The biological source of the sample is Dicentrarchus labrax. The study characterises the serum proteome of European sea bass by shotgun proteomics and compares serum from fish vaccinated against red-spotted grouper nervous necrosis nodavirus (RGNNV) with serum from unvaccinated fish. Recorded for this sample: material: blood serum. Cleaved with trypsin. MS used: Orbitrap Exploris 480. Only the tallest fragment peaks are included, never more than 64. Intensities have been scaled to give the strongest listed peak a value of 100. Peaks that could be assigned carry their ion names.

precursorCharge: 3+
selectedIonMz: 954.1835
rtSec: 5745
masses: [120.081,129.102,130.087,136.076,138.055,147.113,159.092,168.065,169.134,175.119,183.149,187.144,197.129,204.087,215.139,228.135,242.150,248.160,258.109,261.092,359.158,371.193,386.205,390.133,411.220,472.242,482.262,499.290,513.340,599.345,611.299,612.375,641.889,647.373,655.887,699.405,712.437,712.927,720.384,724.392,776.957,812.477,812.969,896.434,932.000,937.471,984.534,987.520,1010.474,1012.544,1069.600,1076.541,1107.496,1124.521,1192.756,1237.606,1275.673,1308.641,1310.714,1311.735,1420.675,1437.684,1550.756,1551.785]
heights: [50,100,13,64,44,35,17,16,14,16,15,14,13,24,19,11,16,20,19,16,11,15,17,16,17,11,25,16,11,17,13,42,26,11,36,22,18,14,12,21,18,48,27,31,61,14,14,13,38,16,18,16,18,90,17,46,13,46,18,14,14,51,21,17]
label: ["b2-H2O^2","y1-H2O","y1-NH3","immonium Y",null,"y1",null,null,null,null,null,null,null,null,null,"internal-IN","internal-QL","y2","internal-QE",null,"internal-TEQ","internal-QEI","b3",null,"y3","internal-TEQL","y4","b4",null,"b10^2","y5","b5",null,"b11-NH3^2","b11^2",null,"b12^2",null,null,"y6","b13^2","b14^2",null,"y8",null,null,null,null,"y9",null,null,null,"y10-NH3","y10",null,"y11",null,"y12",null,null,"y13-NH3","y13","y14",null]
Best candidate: KQEIIKVTEQLIEAINNGDLEAYTK
Confidence: very high
Lower-ranked matches: none
Mods: none
Calculated monoisotopic mass: 2859.5230 Da
Intensity explained: 64%
Protein match: calcium/calmodulin-dependent protein kinase (camk2d1, A0A8C4HNH2)
Residues: 374-398
Protein's organism: Dicentrarchus labrax
Observed mass: 2859.529 Da
Order not fixed by the main ion series: K1-E3, K6-Q10, G18-D19